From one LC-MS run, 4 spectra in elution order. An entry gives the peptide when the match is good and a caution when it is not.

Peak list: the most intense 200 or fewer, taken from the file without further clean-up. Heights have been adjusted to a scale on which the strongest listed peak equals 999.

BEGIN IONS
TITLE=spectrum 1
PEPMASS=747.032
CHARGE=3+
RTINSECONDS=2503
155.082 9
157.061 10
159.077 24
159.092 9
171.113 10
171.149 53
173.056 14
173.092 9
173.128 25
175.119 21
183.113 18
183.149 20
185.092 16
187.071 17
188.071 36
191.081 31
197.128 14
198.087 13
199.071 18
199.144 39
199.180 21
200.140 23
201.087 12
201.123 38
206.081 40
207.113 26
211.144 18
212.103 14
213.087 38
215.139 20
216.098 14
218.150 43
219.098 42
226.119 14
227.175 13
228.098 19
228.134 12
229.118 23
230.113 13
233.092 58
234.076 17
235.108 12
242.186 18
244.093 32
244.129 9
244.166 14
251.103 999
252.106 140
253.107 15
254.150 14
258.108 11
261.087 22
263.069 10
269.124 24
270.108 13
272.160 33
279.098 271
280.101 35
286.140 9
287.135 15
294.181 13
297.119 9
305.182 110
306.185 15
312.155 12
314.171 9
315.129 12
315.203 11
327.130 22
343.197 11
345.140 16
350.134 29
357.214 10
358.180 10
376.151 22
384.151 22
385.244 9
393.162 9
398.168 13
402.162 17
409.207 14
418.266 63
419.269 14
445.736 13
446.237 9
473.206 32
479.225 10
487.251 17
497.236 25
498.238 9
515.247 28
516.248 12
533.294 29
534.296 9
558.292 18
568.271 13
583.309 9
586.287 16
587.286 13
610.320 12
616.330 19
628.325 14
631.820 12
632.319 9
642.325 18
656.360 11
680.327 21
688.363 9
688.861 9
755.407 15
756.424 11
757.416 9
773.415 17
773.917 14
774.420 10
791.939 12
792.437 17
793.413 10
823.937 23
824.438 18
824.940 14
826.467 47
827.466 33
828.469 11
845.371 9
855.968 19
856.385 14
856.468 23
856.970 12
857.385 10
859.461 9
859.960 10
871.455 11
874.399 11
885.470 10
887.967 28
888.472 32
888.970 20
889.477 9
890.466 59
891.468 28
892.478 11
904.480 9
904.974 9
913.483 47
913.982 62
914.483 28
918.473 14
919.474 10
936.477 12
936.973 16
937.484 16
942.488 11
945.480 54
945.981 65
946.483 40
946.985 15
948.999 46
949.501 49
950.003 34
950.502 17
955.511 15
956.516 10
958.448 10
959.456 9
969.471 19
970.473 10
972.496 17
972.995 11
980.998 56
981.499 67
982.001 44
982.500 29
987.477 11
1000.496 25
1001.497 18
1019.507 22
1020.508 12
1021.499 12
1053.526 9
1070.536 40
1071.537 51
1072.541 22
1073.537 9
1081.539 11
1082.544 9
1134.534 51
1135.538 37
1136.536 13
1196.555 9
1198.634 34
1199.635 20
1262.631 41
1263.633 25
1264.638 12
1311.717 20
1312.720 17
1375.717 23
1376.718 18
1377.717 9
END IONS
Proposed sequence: DYAN[Deamidated]GATGLLKDEPLM[Oxidation]DISAK (90%)
Chemical formula: C96H155N23O36S
Explained intensity: 76%
Bonds covered: 17 of 20
Protein match: Z-ring associated protein G (VSAL_I2666, B6ELY7)
Neutral mass: 2238.074 Da
Order not shown by the fragments: D1-Y2, G8-L9, A20-K21
What each peak is: 155.082 internal-AT-18; 159.077 internal-TG; 171.113 internal-GL; 173.056 internal-N[Deamidated]G; 173.092 internal-AT; 183.149 internal-PL-28; 187.071 internal-AN[Deamidated]; 199.180 internal-LL-28; 200.140 y2-18; 201.123 y2-17; 207.113 internal-YA-28; 211.144 internal-PL; 212.103 internal-GAT-18; 218.150 y2; 227.175 internal-LL; 229.118 internal-DI; 230.113 internal-GAT; 235.108 internal-YA; 242.186 internal-LK; 244.093 internal-AN[Deamidated]G; 244.129 internal-KD; 251.103 a2; 252.106 a2 13C; 253.107 a2 13C2; 254.150 internal-TGL-18; 261.087 b2-18; 263.069 internal-M[Oxidation]D; 272.160 internal-TGL; 279.098 b2; 280.101 b2 13C; 287.135 internal-GATG; 305.182 y3; 306.185 y3 13C; 315.129 internal-AN[Deamidated]GA; 343.197 internal-ATGL; 345.140 internal-N[Deamidated]GAT; 350.134 b3; 357.214 internal-LKD; 358.180 internal-PLM[Oxidation]; 376.151 internal-LM[Oxidation]D; 385.244 internal-TGLL; 418.266 y4; 419.269 y4 13C; 445.736 y8^2; 446.237 y8^2 13C; 473.206 internal-PLM[Oxidation]D; 533.294 y5; 534.296 y5 13C; 586.287 internal-PLM[Oxidation]DI; 587.286 internal-PLM[Oxidation]DI 13C; 616.330 y6-64; 631.820 y11^2; 632.319 y11^2 13C; 656.360 y12-64^2; 680.327 y6; 688.363 y12^2; 688.861 y12^2 13C; 773.415 y14^2; 773.917 y14^2 13C; 774.420 y14^2 13C2; 791.939 y15-64^2; 792.437 y15-64^2 13C; 793.413 y7; 823.937 y15^2; 824.438 y15^2 13C; 824.940 y15^2 13C2; 826.467 y8-64; 827.466 y8-64 13C; 828.469 y8-64 13C2; 855.968 y17-64^2; 856.468 y17-64^2 13C; 856.970 y17-64^2 13C2; 859.461 y16^2; 859.960 y16^2 13C; 887.967 y17^2; 888.472 y17^2 13C; 888.970 y17^2 13C2; 889.477 y17^2 13C3; 890.466 y8; 891.468 y8 13C; 892.478 y8 13C2; 913.483 y18-64^2; 913.982 y18-64^2 13C; 914.483 y18-64^2 13C2; 936.477 y18-18^2; 936.973 y18-17^2; 945.480 y18^2; 945.981 y18^2 13C; 946.483 y18^2 13C2; 946.985 y18^2 13C3; 948.999 y19-64^2; 949.501 y19-64^2 13C; 950.003 y19-64^2 13C2; 950.502 y19-64^2 13C3; 955.511 y9-64; 956.516 y9-64 13C; 980.998 y19^2; 981.499 y19^2 13C; 982.001 y19^2 13C2; 982.500 y19^2 13C3; 1019.507 y9; 1020.508 y9 13C; 1053.526 y20-18^2; 1070.536 y10-64; 1071.537 y10-64 13C; 1072.541 y10-64 13C2; 1073.537 y10-64 13C3; 1134.534 y10; 1135.538 y10 13C; 1136.536 y10 13C2; 1198.634 y11-64; 1199.635 y11-64 13C; 1262.631 y11; 1263.633 y11 13C; 1264.638 y11 13C2; 1311.717 y12-64; 1312.720 y12-64 13C; 1375.717 y12; 1376.718 y12 13C; 1377.717 y12 13C2

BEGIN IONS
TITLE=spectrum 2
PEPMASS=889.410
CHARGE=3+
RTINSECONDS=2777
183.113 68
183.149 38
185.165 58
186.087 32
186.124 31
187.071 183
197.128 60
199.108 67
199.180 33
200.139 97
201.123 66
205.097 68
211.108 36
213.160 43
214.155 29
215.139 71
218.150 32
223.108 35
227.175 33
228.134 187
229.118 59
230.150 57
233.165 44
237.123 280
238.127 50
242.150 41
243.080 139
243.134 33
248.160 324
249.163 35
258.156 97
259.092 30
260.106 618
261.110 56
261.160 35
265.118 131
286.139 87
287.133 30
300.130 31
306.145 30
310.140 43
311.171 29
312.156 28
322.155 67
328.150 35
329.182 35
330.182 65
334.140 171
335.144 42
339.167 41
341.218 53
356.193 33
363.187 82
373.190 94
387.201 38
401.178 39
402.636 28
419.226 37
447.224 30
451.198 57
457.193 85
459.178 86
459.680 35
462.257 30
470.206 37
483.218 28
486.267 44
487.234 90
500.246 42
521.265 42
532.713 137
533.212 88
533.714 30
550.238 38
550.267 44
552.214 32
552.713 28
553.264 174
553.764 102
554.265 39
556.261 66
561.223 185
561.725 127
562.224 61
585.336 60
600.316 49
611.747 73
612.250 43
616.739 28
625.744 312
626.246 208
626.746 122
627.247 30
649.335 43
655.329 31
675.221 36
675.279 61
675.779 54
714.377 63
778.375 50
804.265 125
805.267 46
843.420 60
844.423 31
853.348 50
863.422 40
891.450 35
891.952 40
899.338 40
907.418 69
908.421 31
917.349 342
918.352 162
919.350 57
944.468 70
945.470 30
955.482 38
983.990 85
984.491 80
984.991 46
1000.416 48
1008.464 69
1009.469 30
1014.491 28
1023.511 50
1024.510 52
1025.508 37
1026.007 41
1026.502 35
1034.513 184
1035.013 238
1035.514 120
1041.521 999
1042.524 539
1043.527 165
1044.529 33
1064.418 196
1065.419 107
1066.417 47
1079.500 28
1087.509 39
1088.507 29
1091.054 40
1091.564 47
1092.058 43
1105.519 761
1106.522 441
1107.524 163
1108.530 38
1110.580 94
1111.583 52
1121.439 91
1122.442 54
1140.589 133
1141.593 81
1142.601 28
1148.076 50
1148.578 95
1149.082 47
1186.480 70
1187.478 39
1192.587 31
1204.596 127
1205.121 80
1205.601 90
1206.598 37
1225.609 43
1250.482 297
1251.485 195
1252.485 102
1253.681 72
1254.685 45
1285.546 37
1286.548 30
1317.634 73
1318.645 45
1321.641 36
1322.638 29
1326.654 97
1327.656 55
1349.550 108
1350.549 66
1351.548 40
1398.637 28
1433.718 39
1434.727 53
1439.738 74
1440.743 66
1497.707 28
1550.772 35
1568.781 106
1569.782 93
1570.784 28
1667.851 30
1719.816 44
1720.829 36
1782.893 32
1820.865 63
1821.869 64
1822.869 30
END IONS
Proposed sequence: M[Dioxidation]HNMEELFGEVLVPTEEVVEM[Oxidation]R (50%) / MHNM[Dioxidation]EELFGEVLVPTEEVVEM[Oxidation]R (35%)
Protein match: Transcription termination/antitermination protein NusG (nusG, B6ENR8)
Neutral mass: 2665.208 Da
What each peak is, taking the likeliest candidate: 258.156 y2-64; 286.139 internal-GEV; 310.140 internal-PTE-18; 322.155 y2; 328.150 internal-PTE; 334.140 internal-FGE; 335.144 internal-FGE 13C; 387.201 y3-64; 402.636 b6^2; 447.224 internal-ELFG; 451.198 y3; 457.193 internal-PTEE; 459.178 b7^2; 459.680 b7^2 13C; 486.267 y4-64; 521.265 y9-64^2; 532.713 b8^2; 533.212 b8^2 13C; 533.714 b8^2 13C2; 550.267 y4; 552.214 b9-18^2; 552.713 b9-18^2 13C; 553.264 y9^2; 553.764 y9^2 13C; 554.265 y9^2 13C2; 556.261 internal-PTEEV; 561.223 b9^2; 561.725 b9^2 13C; 562.224 b9^2 13C2; 585.336 y5-64; 616.739 b10-18^2; 625.744 b10^2; 626.246 b10^2 13C; 626.746 b10^2 13C2; 627.247 b10^2 13C3; 649.335 y5; 655.329 internal-PTEEVV; 675.221 b5; 675.279 b11^2; 675.779 b11^2 13C; 714.377 y6-64; 778.375 y6; 804.265 b6; 805.267 b6 13C; 843.420 y7-64; 844.423 y7-64 13C; 899.338 b7-18; 907.418 y7; 908.421 y7 13C; 917.349 b7; 918.352 b7 13C; 919.350 b7 13C2; 944.468 y8-64; 945.470 y8-64 13C; 1008.464 y8; 1009.469 y8 13C; 1041.521 y9-64; 1042.524 y9-64 13C; 1043.527 y9-64 13C2; 1044.529 y9-64 13C3; 1064.418 b8; 1065.419 b8 13C; 1066.417 b8 13C2; 1087.509 y9-18; 1088.507 y9-18 13C; 1105.519 y9; 1106.522 y9 13C; 1107.524 y9 13C2; 1108.530 y9 13C3; 1121.439 b9; 1122.442 b9 13C; 1140.589 y10-64; 1141.593 y10-64 13C; 1142.601 y10-64 13C2; 1204.596 y10; 1205.601 y10 13C; 1206.598 y10 13C2; 1250.482 b10; 1251.485 b10 13C; 1252.485 b10 13C2; 1253.681 y11-64; 1254.685 y11-64 13C; 1349.550 b11; 1350.549 b11 13C; 1351.548 b11 13C2

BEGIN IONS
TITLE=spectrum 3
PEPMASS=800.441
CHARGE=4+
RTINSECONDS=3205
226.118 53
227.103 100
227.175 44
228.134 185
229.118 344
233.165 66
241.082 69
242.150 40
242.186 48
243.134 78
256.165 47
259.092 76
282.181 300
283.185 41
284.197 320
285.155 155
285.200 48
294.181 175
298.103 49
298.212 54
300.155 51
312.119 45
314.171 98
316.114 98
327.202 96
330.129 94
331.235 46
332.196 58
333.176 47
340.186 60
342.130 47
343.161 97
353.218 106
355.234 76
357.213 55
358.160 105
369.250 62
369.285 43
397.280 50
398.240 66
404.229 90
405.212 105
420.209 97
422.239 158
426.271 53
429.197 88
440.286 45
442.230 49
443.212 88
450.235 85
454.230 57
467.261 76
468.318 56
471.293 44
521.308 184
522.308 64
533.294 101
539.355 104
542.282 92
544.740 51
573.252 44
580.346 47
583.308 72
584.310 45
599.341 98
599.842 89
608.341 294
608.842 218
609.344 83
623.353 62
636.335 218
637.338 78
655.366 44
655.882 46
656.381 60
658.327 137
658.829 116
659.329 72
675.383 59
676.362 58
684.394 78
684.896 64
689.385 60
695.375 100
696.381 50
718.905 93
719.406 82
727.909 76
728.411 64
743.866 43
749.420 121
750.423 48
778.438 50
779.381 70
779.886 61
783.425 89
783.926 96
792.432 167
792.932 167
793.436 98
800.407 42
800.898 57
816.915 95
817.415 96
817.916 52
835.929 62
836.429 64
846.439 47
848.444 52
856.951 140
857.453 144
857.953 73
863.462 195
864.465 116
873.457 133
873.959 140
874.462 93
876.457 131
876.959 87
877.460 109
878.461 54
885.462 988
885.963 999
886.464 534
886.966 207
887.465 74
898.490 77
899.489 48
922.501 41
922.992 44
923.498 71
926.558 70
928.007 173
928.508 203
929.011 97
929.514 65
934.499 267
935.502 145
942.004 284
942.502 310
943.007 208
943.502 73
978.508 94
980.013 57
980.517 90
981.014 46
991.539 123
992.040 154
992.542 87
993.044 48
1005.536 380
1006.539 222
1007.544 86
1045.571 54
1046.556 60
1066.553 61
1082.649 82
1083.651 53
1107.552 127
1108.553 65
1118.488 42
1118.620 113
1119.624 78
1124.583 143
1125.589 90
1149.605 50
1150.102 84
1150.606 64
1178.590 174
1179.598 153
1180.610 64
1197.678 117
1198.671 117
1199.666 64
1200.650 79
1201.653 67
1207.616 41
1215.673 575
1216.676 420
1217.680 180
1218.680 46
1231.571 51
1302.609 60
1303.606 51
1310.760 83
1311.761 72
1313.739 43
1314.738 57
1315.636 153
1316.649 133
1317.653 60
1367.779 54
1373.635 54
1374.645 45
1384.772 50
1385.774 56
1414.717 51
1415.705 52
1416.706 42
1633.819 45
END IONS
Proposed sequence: VLALAAIHHGVDLGSEEGLVPLAANLDVQFK via the M+2 peak (99%)
Chemical formula: C145H234N38O43
Explained intensity: 64%
Bonds covered: 24 of 30
Protein match: Cytidylate kinase (cmk, B6EIX9)
Neutral mass: 3197.735 Da (M+2 peak)
Order not shown by the fragments: V1-A3, I7-H9, G10-V11, F30-K31
What each peak is: 228.134 internal-NL; 229.118 internal-DL; 241.082 internal-EE-18; 256.165 internal-ALA; 259.092 internal-EE; 282.181 internal-PLA; 283.185 internal-PLA 13C; 284.197 b3; 285.200 b3 13C; 294.181 y2; 298.103 internal-EEG-18; 298.212 internal-LAL; 300.155 internal-EGL; 316.114 internal-EEG; 327.202 internal-ALAA; 343.161 internal-NLD; 353.218 internal-PLAA; 369.250 internal-LALA; 369.285 a4; 397.280 b4; 404.229 y3-18; 405.212 y3-17; 422.239 y3; 429.197 internal-EEGL; 442.230 internal-NLDV; 467.261 internal-PLAAN; 468.318 b5; 521.308 y4; 522.308 y4 13C; 539.355 b6; 580.346 internal-PLAANL; 599.341 b12^2; 599.842 b12^2 13C; 608.341 y11^2; 608.842 y11^2 13C; 609.344 y11^2 13C2; 636.335 y5; 637.338 y5 13C; 655.882 b13^2; 656.381 b13^2 13C; 675.383 b14-18^2; 684.394 b14^2; 684.896 b14^2 13C; 718.905 b15-18^2; 719.406 b15-18^2 13C; 727.909 b15^2; 728.411 b15^2 13C; 749.420 y6; 750.423 y6 13C; 783.425 b16-18^2; 783.926 b16-18^2 13C; 792.432 b16^2; 792.932 b16^2 13C; 793.436 b16^2 13C2; 846.439 y7-17; 856.951 b17^2; 857.453 b17^2 13C; 857.953 b17^2 13C2; 863.462 y7; 864.465 y7 13C; 876.457 b18-18^2; 876.959 b18-18^2 13C; 877.460 b18-18^2 13C2; 885.462 b18^2; 885.963 b18^2 13C; 886.464 b18^2 13C2; 886.966 b18^2 13C3; 926.558 b9; 934.499 y8; 935.502 y8 13C; 942.004 b19^2; 942.502 b19^2 13C; 943.007 b19^2 13C2; 943.502 b19^2 13C3; 991.539 b20^2; 992.040 b20^2 13C; 992.542 b20^2 13C2; 993.044 b20^2 13C3; 1005.536 y9; 1006.539 y9 13C; 1007.544 y9 13C2; 1082.649 b11; 1083.651 b11 13C; 1118.620 y10; 1119.624 y10 13C; 1197.678 b12; 1215.673 y11; 1216.676 y11 13C; 1217.680 y11 13C2; 1218.680 y11 13C3; 1310.760 b13; 1311.761 b13 13C; 1314.738 y12; 1367.779 b14

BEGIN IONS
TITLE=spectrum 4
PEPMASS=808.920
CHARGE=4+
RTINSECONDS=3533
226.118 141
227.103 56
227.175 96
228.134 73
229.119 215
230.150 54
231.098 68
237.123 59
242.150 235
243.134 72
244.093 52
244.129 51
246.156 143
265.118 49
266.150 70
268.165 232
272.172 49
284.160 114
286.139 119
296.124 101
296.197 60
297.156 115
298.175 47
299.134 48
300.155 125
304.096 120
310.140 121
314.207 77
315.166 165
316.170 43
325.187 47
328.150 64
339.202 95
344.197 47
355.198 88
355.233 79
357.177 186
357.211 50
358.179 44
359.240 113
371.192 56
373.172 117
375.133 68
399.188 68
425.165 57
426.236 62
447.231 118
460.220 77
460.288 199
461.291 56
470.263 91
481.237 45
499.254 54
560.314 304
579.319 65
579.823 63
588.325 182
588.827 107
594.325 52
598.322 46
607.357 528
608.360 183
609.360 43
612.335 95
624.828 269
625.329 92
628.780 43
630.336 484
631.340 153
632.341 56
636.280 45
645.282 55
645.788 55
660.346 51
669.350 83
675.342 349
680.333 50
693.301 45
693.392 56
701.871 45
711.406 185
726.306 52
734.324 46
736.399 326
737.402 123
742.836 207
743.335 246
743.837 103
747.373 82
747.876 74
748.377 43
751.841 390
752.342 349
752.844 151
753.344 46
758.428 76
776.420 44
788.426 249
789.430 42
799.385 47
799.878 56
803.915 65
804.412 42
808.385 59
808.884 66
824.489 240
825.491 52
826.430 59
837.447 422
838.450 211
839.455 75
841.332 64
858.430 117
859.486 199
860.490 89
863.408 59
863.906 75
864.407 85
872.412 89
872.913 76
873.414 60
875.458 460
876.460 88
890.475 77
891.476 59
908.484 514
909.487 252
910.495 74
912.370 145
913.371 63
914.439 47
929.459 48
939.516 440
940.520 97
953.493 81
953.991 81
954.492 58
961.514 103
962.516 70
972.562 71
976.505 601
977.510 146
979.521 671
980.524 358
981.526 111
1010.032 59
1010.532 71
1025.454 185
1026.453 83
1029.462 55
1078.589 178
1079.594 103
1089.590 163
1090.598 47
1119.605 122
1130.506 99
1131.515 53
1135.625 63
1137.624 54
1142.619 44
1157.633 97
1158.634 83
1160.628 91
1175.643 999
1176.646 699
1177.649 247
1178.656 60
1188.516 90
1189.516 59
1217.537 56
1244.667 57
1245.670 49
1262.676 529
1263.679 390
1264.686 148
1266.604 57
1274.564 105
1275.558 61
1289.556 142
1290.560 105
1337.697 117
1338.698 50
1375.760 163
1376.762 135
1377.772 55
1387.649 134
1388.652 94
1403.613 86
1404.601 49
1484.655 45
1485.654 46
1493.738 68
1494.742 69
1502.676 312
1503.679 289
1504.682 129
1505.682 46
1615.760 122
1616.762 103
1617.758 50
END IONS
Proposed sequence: VNTYLADHDTSGLDIQILSPVAATEFTLAR via the M+1 peak (99%)
Chemical formula: C143H227N37O48
Explained intensity: 61%
Bonds covered: 22 of 29
Protein match: Isocitrate dehydrogenase [NADP] (icd, B6EIM0)
Neutral mass: 3231.651 Da (M+1 peak)
Order not shown by the fragments: V1-T3, Y4-H8, A29-R30
What each peak is: 226.118 internal-AAT-18; 227.175 internal-IL; 229.119 internal-LD; 231.098 internal-TE; 237.123 internal-TY-28; 242.150 internal-IQ; 244.129 internal-AAT; 246.156 y2; 265.118 internal-TY; 266.150 internal-SPV-18; 268.165 internal-PVA; 284.160 internal-SPV; 286.139 internal-GLD; 296.197 internal-ILS-18; 297.156 b3-18; 298.175 internal-LSP; 300.155 internal-LAD; 314.207 internal-ILS; 315.166 b3; 316.170 b3 13C; 339.202 internal-PVAA; 355.198 internal-SPVA; 355.233 internal-IQI; 357.177 internal-DIQ; 358.179 internal-DIQ 13C; 359.240 y3; 373.172 internal-SGLD; 460.220 b4-18; 460.288 y4; 461.291 y4 13C; 470.263 internal-LDIQ; 579.319 y11-18^2; 579.823 y11-18^2 13C; 588.325 y11^2; 588.827 y11^2 13C; 607.357 y5; 608.360 y5 13C; 609.360 y5 13C2; 628.780 b12-18^2; 736.399 y6; 737.402 y6 13C; 742.836 b14-18^2; 743.335 b14-17^2; 743.837 b14-17^2 13C; 751.841 b14^2; 752.342 b14^2 13C; 752.844 b14^2 13C2; 753.344 b14^2 13C3; 799.385 b15-18^2; 799.878 b15-17^2; 837.447 y7; 838.450 y7 13C; 839.455 y7 13C2; 863.408 b16-18^2; 863.906 b16-17^2; 864.407 b16-17^2 13C; 872.412 b16^2; 872.913 b16^2 13C; 873.414 b16^2 13C2; 890.475 y8-18; 891.476 y8-18 13C; 908.484 y8; 909.487 y8 13C; 910.495 y8 13C2; 914.439 b8; 961.514 y9-18; 962.516 y9-18 13C; 979.521 y9; 980.524 y9 13C; 981.526 y9 13C2; 1029.462 b9; 1078.589 y10; 1079.594 y10 13C; 1130.506 b10; 1131.515 b10 13C; 1157.633 y11-18; 1158.634 y11-18 13C; 1175.643 y11; 1176.646 y11 13C; 1177.649 y11 13C2; 1178.656 y11 13C3; 1217.537 b11; 1244.667 y12-18; 1245.670 y12-18 13C; 1262.676 y12; 1263.679 y12 13C; 1264.686 y12 13C2; 1274.564 b12; 1275.558 b12 13C; 1375.760 y13; 1376.762 y13 13C; 1377.772 y13 13C2; 1387.649 b13; 1388.652 b13 13C; 1484.655 b14-18; 1485.654 b14-17; 1502.676 b14; 1503.679 b14 13C; 1504.682 b14 13C2; 1505.682 b14 13C3; 1615.760 b15; 1616.762 b15 13C; 1617.758 b15 13C2

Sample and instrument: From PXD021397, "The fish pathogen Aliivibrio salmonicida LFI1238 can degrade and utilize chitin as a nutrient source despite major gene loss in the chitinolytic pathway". Sample source (organism): Aliivibrio salmonicida LFI1238. Sample conditions: strain: LFI1238; medium: minimal medium with 1% beta-chitin as sole carbon source; time: mid-exponential phase. The proteins were cleaved with trypsin. The peptide ions were fragmented by HCD; the mass spectrometer was Q Exactive.